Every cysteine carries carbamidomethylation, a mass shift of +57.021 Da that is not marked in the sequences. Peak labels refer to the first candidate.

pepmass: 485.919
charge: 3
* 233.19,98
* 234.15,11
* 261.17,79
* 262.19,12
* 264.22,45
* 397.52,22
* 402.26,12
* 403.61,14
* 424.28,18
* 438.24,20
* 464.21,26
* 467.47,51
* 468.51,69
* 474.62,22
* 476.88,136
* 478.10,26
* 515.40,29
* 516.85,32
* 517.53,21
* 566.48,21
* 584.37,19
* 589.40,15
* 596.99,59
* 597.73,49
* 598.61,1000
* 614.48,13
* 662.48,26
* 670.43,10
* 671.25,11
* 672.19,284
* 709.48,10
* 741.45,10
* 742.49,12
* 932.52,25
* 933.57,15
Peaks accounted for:
* 233.19 = a2
* 261.17 = b2
* 264.22 = y2
* 467.47 = y8++
* 516.85 = y9++
* 596.99 = b10++
* 598.61 = y10++
* 672.19 = y11++
Sequence: IFYVSHDSQDLK(+4.03)
P(correct): 99%
Theoretical neutral mass: 1454.7344 Da
Explained intensity: 71%
Cleavages seen: 5 of 11

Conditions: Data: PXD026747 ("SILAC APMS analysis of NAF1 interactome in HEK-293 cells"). Sample: Homo sapiens. Protease for the digest: trypsin. Instrument used: LTQ Orbitrap Elite. Low-resolution MS/MS; allow 0.5 m/z on fragment masses.